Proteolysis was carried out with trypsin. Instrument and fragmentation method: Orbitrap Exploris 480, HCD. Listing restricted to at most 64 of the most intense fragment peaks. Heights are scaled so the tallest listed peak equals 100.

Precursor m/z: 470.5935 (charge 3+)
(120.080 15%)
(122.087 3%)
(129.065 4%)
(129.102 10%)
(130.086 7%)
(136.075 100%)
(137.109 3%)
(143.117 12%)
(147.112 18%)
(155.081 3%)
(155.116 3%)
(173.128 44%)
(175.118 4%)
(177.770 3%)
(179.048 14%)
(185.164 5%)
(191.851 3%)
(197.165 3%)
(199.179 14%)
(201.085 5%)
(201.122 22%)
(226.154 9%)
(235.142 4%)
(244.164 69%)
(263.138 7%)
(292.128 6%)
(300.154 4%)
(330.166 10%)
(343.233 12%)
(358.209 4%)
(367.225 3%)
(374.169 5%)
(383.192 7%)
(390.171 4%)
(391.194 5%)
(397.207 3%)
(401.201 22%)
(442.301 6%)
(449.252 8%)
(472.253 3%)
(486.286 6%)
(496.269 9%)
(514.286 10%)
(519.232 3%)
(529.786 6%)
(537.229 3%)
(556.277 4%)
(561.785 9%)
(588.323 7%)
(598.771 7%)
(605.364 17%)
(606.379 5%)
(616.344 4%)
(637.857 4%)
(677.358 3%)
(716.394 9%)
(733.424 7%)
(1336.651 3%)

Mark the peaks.
y1-H2O (129.102) | y1-NH3 (130.086) | Imm-Y (136.075) | y1 (147.112) | a2 (173.128) | internal EA (201.085) | b2 (201.122) | y2-H2O (226.154) | internal YV-CO (235.142) | y2 (244.164) | internal YV (263.138) | internal YQ (292.128) | internal VEA (300.154) | b3 (330.166) | y3 (343.233) | b4-H2O (383.192) | internal QYV (391.194) | b4 (401.201) | y4 (442.301) | b5-H2O (496.269) | b5 (514.286) | y5 (605.364) | b6 (677.358) | y6-NH3 (716.394) | y6 (733.424)

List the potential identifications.
  TVEALYQYVVPK (0.99)

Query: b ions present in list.
b2, b3, b4, b5 and b6.

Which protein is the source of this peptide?
Phosphate carrier protein, mitochondrial (F01G4.6, P40614), residues 219 to 230; the same sequence is also encoded elsewhere (other genes: 1).

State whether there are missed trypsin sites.
Zero.

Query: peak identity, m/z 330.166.
That peak, m/z 330.166, is b3: the first 3 residues (TVE), charge 1+.